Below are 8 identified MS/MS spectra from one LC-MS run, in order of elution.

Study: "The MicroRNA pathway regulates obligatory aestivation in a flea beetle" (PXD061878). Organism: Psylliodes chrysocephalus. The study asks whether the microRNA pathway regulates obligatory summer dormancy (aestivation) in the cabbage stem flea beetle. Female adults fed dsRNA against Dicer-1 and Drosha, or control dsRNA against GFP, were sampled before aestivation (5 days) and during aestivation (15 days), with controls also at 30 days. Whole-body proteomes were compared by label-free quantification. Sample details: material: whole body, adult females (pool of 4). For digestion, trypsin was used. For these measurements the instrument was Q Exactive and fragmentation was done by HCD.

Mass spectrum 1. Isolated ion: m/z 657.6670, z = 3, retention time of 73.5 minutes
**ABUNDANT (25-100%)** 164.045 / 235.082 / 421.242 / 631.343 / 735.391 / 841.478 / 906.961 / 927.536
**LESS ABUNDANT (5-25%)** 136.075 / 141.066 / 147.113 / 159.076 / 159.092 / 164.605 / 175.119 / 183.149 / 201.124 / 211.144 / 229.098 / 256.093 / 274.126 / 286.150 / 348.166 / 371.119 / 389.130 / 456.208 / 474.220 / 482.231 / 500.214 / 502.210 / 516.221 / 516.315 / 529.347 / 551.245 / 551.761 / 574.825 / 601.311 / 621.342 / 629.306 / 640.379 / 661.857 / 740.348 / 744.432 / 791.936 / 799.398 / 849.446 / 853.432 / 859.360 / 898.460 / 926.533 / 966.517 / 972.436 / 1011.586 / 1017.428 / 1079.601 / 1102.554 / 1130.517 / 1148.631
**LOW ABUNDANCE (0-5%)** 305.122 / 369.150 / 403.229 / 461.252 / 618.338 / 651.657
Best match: GTDDIFSSHGIPLDLLDR - 0.99
Elemental formula: C86H135N23O30; Measured neutral mass: 1969.979 Da
Fragment matches: b2-H2O (141.066) | b2 (159.076) | y1 (175.119) | internal IP-CO (183.149) | internal IP (211.144) | b3-H2O (256.093) | internal SSHG (369.150) | b4-H2O (371.119) | b4 (389.130) | y3 (403.229) | y7^2 (421.242) | a5 (474.220) | b10-H2O^2 (500.214) | b5 (502.210) | y4 (516.315) | y10^2 (574.825) | y11^2 (618.338) | y5 (631.343) | precursor-H2O^3 (651.657) | y12^2 (661.857) | y13^2 (735.391) | y6 (744.432) | y14^2 (791.936) | y7 (841.478) | y15^2 (849.446) | y16^2 (906.961) | y9 (1011.586) | b10 (1017.428) | b11 (1130.517) | y10 (1148.631)

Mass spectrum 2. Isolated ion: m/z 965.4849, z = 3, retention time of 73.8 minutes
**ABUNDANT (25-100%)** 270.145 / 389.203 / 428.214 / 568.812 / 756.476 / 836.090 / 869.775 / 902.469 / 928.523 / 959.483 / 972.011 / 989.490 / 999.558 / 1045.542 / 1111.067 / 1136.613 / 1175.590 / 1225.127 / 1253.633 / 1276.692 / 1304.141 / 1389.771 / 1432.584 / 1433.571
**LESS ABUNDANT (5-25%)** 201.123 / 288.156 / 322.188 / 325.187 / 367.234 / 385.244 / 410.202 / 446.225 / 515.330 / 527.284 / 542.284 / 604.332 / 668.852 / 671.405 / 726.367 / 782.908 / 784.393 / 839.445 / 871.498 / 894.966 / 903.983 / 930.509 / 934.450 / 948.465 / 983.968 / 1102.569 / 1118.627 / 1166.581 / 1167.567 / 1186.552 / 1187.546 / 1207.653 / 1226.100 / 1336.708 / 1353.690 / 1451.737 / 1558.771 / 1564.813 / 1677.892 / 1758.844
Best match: STVTGVEMFHQLLDEAHAGDQIGALVR - 0.99
Elemental formula: C125H200N36O41S; Measured neutral mass: 2893.433 Da
Fragment matches: internal TV (201.123) | b3-H2O (270.145) | b3 (288.156) | b4 (389.203) | b5-H2O (428.214) | b5 (446.225) | y5 (515.330) | b6-H2O (527.284) | y11^2 (568.812) | y12^2 (604.332) | y13^2 (668.852) | y14^2 (726.367) | y7 (756.476) | y15^2 (782.908) | y16^2 (839.445) | y24^3 (869.775) | y8 (871.498) | y17-NH3^2 (894.966) | y9 (928.523) | b17^2 (948.465) | precursor-H2O^3 (959.483) | y18^2 (972.011) | b18^2 (983.968) | y10 (999.558) | y19^2 (1045.542) | y20^2 (1111.067) | y11 (1136.613) | y21-H2O^2 (1166.581) | y21^2 (1175.590) | y12 (1207.653) | y22^2 (1225.127) | y23^2 (1253.633) | y24^2 (1304.141) | y13 (1336.708) | y25^2 (1353.690) | y14 (1451.737) | b14 (1558.771) | y15 (1564.813) | y16 (1677.892) | b16 (1758.844)

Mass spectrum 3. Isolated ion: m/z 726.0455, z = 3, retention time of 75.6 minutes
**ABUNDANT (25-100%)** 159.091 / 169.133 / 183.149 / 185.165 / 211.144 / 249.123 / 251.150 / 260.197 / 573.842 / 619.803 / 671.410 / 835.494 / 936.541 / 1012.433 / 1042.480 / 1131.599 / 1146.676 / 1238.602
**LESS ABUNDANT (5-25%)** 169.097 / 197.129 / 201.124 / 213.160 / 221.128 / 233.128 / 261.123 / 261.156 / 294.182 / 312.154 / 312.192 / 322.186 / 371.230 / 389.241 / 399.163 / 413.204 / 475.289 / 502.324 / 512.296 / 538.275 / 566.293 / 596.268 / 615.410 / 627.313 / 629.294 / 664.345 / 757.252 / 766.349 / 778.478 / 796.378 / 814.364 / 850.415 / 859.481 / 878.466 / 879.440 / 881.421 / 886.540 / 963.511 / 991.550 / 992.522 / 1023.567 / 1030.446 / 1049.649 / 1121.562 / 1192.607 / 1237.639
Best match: WTEPISDGGSPITGYIIELK - 0.90
Elemental formula: C100H154N22O32; Measured neutral mass: 2175.115 Da
Fragment matches: imm. W (159.091) | y2 (260.197) | internal PIT-H2O (294.182) | internal PIT (312.192) | y3-H2O (371.230) | y3 (389.241) | b3-H2O (399.163) | internal PISD (413.204) | y4 (502.324) | y10^2 (573.842) | y5 (615.410) | b5 (627.313) | y6 (778.478) | y7 (835.494) | y8 (936.541) | b10-H2O (1012.433) | b10 (1030.446) | y10 (1146.676)

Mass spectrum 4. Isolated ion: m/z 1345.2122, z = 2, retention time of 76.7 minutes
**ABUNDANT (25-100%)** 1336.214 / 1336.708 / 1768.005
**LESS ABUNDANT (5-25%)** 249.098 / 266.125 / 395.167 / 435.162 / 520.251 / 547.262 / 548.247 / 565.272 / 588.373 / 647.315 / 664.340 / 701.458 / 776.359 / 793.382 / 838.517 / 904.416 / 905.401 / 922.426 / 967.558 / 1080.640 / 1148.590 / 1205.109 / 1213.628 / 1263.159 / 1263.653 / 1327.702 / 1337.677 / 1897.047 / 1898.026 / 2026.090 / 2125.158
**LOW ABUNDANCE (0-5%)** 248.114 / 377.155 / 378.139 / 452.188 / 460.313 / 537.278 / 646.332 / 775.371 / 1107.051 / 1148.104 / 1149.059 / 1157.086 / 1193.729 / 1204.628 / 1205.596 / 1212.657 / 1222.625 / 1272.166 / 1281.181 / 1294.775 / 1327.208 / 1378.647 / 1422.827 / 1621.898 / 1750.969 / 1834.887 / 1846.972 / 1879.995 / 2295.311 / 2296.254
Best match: QHEGIVEEPTFQTILEHIQTLVK - 0.99
Elemental formula: C121H193N31O38; Measured neutral mass: 2688.410 Da
Fragment matches: b2-H2O (248.114) | b2-NH3 (249.098) | b2 (266.125) | b3-H2O (377.155) | b3-NH3 (378.139) | b3 (395.167) | b4-NH3 (435.162) | b4 (452.188) | y4 (460.313) | a5 (537.278) | b5-H2O (547.262) | b5-NH3 (548.247) | b5 (565.272) | y5 (588.373) | b6-H2O (646.332) | b6-NH3 (647.315) | b6 (664.340) | y6 (701.458) | b7-H2O (775.371) | b7-NH3 (776.359) | b7 (793.382) | y7 (838.517) | b8-H2O (904.416) | b8-NH3 (905.401) | b8 (922.426) | y8 (967.558) | y9 (1080.640) | b19-NH3^2 (1107.051) | b20-H2O^2 (1157.086) | y10 (1193.729) | y21^2 (1212.657) | b21-H2O^2 (1213.628) | b21^2 (1222.625) | b22-H2O^2 (1263.159) | b22-NH3^2 (1263.653) | b22^2 (1272.166) | y22^2 (1281.181) | y11 (1294.775) | precursor-H2O^2 (1336.214) | precursor-NH3^2 (1336.708) | y12 (1422.827) | y15-NH3 (1750.969) | y15 (1768.005) | b16-NH3 (1834.887) | y16-NH3 (1879.995) | y16 (1897.047) | y17 (2026.090) | y18 (2125.158)

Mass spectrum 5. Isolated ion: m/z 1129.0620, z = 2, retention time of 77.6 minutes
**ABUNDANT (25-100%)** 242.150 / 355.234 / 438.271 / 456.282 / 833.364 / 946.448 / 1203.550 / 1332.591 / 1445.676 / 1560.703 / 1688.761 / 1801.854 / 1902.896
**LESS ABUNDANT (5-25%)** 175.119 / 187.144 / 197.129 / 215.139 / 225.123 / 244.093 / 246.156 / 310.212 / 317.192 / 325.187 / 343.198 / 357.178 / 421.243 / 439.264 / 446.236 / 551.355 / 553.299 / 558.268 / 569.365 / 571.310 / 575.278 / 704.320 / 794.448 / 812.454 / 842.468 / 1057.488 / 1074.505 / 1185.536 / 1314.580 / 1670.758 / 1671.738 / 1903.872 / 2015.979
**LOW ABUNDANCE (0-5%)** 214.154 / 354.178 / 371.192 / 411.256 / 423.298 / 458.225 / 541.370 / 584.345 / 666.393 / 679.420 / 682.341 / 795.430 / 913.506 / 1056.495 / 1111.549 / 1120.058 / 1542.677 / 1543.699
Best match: LQLTIQDLEEQLEEEEAAR - 0.99
Elemental formula: C95H157N25O38; Measured neutral mass: 2256.109 Da
Fragment matches: y1 (175.119) | internal LT-CO (187.144) | internal LT-H2O (197.129) | a2 (214.154) | internal LT (215.139) | b2-NH3 (225.123) | b2 (242.150) | internal QD (244.093) | y2 (246.156) | y3 (317.192) | internal QLT-H2O (325.187) | internal QLT (343.198) | b3 (355.234) | internal IQD (357.178) | internal EQL (371.192) | b4-H2O (438.271) | y4 (446.236) | b4 (456.282) | internal TIQD (458.225) | a5 (541.370) | b5-H2O (551.355) | b5 (569.365) | y5 (575.278) | b6-H2O (679.420) | y6 (704.320) | b7-H2O (794.448) | b7-NH3 (795.430) | b7 (812.454) | y7 (833.364) | y8 (946.448) | y9-H2O (1056.495) | y9-NH3 (1057.488) | y9 (1074.505) | precursor-H2O^2 (1120.058) | y10-H2O (1185.536) | y10 (1203.550) | y11-H2O (1314.580) | y11 (1332.591) | y12 (1445.676) | y13 (1560.703) | y14-H2O (1670.758) | y14-NH3 (1671.738) | y14 (1688.761) | y15 (1801.854) | y16 (1902.896) | y17 (2015.979)

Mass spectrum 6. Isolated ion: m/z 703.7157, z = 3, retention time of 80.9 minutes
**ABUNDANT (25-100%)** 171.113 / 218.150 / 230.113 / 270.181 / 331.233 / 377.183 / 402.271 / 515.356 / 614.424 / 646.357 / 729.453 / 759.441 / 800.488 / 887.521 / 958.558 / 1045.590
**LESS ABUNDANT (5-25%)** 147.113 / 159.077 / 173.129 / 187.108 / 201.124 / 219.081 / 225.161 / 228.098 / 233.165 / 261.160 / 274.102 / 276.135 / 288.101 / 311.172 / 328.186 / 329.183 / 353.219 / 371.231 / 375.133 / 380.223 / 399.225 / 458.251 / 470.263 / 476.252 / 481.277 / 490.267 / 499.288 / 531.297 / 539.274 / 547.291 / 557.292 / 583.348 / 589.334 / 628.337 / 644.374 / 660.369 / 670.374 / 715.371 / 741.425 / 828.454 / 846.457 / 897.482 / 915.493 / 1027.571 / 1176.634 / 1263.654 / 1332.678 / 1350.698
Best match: AVVTQFISSMSASADVLALAK - 0.99
Elemental formula: C93H157N23O30S; Measured neutral mass: 2108.125 Da
Fragment matches: y1 (147.113) | internal SA (159.077) | b2 (171.113) | y2-NH3 (201.124) | y2 (218.150) | internal SM (219.081) | internal TQ (230.113) | internal FI-CO (233.165) | internal FI (261.160) | b3 (270.181) | internal SAD (274.102) | internal QF (276.135) | internal VTQ-H2O (311.172) | internal DVL (328.186) | internal VTQ (329.183) | y3 (331.233) | b4-H2O (353.219) | b4 (371.231) | internal TQF (377.183) | internal ADVL (399.225) | y4 (402.271) | internal VTQF (476.252) | b5-H2O (481.277) | internal TQFI (490.267) | b5 (499.288) | y5 (515.356) | y6 (614.424) | b6 (646.357) | y7 (729.453) | b7-H2O (741.425) | b7 (759.441) | y8 (800.488) | b8-H2O (828.454) | y9 (887.521) | b9-H2O (915.493) | y10 (958.558) | y11-H2O (1027.571) | y11 (1045.590) | y12 (1176.634) | y13 (1263.654) | y14-H2O (1332.678) | y14 (1350.698)

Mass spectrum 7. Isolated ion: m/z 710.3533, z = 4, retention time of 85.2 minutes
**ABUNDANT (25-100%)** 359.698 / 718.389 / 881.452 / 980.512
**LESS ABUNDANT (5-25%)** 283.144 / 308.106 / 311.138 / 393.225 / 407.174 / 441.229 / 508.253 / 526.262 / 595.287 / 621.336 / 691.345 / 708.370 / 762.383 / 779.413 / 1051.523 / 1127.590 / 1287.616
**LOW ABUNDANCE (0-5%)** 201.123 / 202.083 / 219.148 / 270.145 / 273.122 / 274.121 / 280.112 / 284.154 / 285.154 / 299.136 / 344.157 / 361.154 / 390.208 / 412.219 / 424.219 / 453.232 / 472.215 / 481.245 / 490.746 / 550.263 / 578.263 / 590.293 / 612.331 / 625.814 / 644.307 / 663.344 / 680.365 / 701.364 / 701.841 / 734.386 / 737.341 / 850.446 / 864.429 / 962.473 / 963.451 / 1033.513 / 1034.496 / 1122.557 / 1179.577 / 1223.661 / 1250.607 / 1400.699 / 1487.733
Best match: YFLGNLASGGAAGATSLC(cam)FVYPLDFAR - 0.99
Elemental formula: C131H192N32O37S; Measured neutral mass: 2837.384 Da
Fragment matches: internal SL (201.123) | internal SGG (202.083) | internal ASGG (273.122) | internal LC(cam) (274.121) | internal C(cam)F-CO (280.112) | a2 (283.144) | internal LGN (285.154) | internal C(cam)F (308.106) | b2 (311.138) | y6^2 (359.698) | internal SLC(cam) (361.154) | y3 (393.225) | internal C(cam)FV (407.174) | b3 (424.219) | y7^2 (441.229) | b4 (481.245) | y4 (508.253) | b5-NH3 (578.263) | b5 (595.287) | y5 (621.336) | y10^2 (644.307) | b6-NH3 (691.345) | y6-NH3 (701.364) | b6 (708.370) | y6 (718.389) | b7-NH3 (762.383) | b7 (779.413) | y7-NH3 (864.429) | y7 (881.452) | b10-H2O (962.473) | b10-NH3 (963.451) | y8 (980.512) | b11-H2O (1033.513) | b11-NH3 (1034.496) | b11 (1051.523) | b12 (1122.557) | y9 (1127.590) | b13 (1179.577) | b14 (1250.607) | y10 (1287.616) | y11 (1400.699) | y12 (1487.733)

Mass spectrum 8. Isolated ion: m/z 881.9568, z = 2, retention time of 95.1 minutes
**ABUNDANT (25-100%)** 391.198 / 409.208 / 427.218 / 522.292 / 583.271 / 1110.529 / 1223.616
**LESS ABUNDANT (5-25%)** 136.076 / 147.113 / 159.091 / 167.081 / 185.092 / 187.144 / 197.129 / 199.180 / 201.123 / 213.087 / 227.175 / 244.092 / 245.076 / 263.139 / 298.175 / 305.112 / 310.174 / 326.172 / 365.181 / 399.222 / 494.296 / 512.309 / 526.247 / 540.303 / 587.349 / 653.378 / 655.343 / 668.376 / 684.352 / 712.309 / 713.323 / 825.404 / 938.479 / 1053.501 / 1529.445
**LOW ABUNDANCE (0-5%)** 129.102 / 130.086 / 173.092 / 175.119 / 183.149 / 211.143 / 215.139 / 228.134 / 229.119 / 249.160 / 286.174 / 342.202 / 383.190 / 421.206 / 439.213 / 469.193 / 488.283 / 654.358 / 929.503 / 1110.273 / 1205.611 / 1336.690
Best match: (pyro)-QLTTILGDLIEGSEYK - 0.99
Elemental formula: C79H127N17O28; Measured neutral mass: 1761.899 Da
Fragment matches: y1-H2O (129.102) | y1-NH3 (130.086) | imm. Y (136.076) | y1 (147.113) | internal LT-CO (187.144) | a2 (197.129) | internal IL-CO (199.180) | internal DL-CO (201.123) | internal LT (215.139) | internal IL (227.175) | internal DL (229.119) | a3 (298.175) | y2 (310.174) | b3 (326.172) | internal DLI (342.202) | a4 (399.222) | b4-H2O (409.208) | y3-H2O (421.206) | b4 (427.218) | y3 (439.213) | a5 (512.309) | b5-H2O (522.292) | y4 (526.247) | b5 (540.303) | y5 (583.271) | b6 (653.378) | y6 (712.309) | y7 (825.404) | y8 (938.479) | y9 (1053.501) | y10 (1110.529) | y11-H2O (1205.611) | y11 (1223.616) | y12 (1336.690)